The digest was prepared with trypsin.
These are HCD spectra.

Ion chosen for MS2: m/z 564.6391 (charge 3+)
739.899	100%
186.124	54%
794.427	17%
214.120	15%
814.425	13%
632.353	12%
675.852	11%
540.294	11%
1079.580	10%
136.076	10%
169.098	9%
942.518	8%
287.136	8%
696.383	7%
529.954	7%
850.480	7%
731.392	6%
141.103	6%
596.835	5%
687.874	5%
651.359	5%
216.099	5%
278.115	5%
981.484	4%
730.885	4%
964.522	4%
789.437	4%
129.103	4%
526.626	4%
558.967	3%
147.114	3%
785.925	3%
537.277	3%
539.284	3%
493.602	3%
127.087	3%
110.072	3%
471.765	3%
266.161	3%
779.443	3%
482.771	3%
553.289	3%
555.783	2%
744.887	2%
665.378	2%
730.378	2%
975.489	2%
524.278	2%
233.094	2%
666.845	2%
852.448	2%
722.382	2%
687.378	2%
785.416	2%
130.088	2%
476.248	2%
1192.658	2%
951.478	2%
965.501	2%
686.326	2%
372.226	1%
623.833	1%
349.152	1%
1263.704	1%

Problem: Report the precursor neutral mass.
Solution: The expression (m/z − 1.00728) × 3 evaluates to 1690.895 Da.

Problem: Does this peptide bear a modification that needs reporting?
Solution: No, there is none to report.

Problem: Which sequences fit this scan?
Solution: NVSQAIHKYNAYRK
Reliability: almost certain

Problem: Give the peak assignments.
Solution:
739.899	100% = y12^2
186.124	54% = a2
794.427	17% = ?
214.120	15% = b2
814.425	13% = y6
632.353	12% = y10^2
675.852	11% = ?
540.294	11% = y8^2
1079.580	10% = y8
136.076	10% = immonium Y
169.098	9% = ?
942.518	8% = y7
287.136	8% = internal SQA
696.383	7% = y11^2
529.954	7% = ?
850.480	7% = ?
731.392	6% = y12-NH3^2
141.103	6% = ?
596.835	5% = y9^2
687.874	5% = y11-NH3^2
651.359	5% = y5
216.099	5% = internal SQ
278.115	5% = internal YN
981.484	4% = ?
730.885	4% = ?
964.522	4% = ?
789.437	4% = y13^2
129.103	4% = y1-H2O
526.626	4% = y13^3
558.967	3% = precursor-NH3^3
147.114	3% = y1
785.925	3% = ?
537.277	3% = ?
539.284	3% = ?
493.602	3% = y12^3
127.087	3% = ?
110.072	3% = immonium H
471.765	3% = y7^2
266.161	3% = internal HK
779.443	3% = ?
482.771	3% = ?
553.289	3% = ?
555.783	2% = ?
744.887	2% = ?
665.378	2% = ?
730.378	2% = ?
975.489	2% = ?
524.278	2% = ?
233.094	2% = ?
666.845	2% = ?
852.448	2% = ?
722.382	2% = ?
687.378	2% = ?
785.416	2% = ?
130.088	2% = y1-NH3
476.248	2% = ?
1192.658	2% = y9
951.478	2% = ?
965.501	2% = ?
686.326	2% = ?
372.226	1% = ?
623.833	1% = y10-NH3^2
349.152	1% = internal YNA
1263.704	1% = y10